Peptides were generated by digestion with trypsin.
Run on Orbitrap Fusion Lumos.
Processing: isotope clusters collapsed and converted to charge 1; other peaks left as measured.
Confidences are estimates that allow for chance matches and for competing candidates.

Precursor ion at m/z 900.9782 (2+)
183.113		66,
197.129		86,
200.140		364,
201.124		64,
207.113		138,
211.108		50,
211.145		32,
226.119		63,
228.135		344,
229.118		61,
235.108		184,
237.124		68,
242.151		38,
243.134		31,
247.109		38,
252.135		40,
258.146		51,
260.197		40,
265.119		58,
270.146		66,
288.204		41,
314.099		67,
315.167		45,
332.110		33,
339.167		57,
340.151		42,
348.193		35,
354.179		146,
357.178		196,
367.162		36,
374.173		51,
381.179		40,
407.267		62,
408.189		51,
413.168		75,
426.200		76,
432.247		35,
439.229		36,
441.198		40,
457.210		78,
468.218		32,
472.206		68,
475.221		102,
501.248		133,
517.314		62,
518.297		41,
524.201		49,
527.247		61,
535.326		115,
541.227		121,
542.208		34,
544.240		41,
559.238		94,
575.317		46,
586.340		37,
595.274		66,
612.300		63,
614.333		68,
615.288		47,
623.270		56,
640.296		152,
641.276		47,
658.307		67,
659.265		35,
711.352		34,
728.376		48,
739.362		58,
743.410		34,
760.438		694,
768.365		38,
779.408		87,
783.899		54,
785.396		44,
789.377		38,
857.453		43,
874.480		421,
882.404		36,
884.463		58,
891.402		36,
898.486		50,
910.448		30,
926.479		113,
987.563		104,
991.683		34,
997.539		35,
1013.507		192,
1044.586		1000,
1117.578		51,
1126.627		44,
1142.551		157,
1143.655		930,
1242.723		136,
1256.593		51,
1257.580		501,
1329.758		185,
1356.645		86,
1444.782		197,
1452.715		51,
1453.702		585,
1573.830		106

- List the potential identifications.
  - NLEDSVVGLNPQQFIK (confident, 99%)

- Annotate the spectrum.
  1044.586 y9, 1143.655 y10, 760.438 y6, 874.480 y7, 200.140 a2, 228.135 b2, 1444.782 y13, 357.178 b3, 1329.758 y12, 640.296 b6-H2O, 354.179 int(PQQ), 1242.723 y11, 501.248 int(PQQF), 541.227 b5-H2O, 535.326 y4, 1573.830 y14, 987.563 y8, 559.238 b5, 472.206 b4, 614.333 int(PQQFI), 658.307 b6, 314.099 int(EDS-H2O), 226.119 int(PQ), 407.267 y3, 517.314 y4-H2O, 739.362 b7-H2O, 339.167 b3-H2O, 211.108 b2-NH3, 641.276 b6-NH3, 1126.627 y10-NH3, 857.453 y7-NH3, 340.151 b3-NH3, 518.297 y4-NH3, 260.197 y2, 542.208 b5-NH3, 743.410 y6-NH3, 332.110 int(EDS), 468.218 int(NPQQ), 243.134 int(LE), 910.448 b9-NH3

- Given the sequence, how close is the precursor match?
  With a calculated m/z of 900.9782, the error comes to 0.0 ppm.

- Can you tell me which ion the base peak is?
  m/z 1044.586 = y9; the last 9 residues (GLNPQQFIK), charge 1+.